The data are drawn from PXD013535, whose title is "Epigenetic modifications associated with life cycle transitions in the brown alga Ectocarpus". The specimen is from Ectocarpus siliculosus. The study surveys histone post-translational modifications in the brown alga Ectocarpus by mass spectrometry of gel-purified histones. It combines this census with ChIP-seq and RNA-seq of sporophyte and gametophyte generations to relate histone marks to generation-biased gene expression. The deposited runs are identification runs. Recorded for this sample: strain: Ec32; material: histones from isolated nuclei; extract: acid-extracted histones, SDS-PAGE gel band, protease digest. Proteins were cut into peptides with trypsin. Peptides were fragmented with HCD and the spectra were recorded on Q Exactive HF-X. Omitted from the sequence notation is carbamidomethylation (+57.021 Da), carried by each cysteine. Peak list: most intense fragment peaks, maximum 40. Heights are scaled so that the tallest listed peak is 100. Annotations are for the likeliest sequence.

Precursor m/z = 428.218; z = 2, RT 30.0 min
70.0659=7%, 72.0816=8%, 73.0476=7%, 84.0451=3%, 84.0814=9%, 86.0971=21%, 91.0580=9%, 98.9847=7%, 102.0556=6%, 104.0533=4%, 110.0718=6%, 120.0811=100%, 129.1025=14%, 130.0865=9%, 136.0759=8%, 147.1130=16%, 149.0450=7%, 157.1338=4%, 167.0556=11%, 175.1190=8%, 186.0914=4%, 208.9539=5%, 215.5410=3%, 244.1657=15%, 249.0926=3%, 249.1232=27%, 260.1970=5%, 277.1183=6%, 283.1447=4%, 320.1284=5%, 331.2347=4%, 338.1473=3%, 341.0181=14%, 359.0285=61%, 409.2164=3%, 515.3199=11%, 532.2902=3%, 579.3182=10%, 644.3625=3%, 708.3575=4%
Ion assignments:
84.0451: E-H2O immonium
84.0814: K-NH3 immonium
86.0971: L/I immonium
102.0556: E immonium
104.0533: M immonium
120.0811: F immonium
129.1025: y1-H2O
130.0865: y1-NH3
147.1130: y1
249.0926: internal TM(+15.99)
249.1232: a2
260.1970: y2
277.1183: b2
320.1284: internal TM(+15.99)A
331.2347: y3
515.3199: y5-CH4SO
579.3182: y5
644.3625: y6-CH4SO
708.3575: y6
Candidate peptides: {"FETM(+15.99)AIK": "99%"}
Elemental formula: C38H62N8O12S | Theoretical neutral mass: 854.4208 Da | Matched intensity: 57% | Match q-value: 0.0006 | Taxon: Ectocarpus siliculosus | Observed mass: 854.421 Da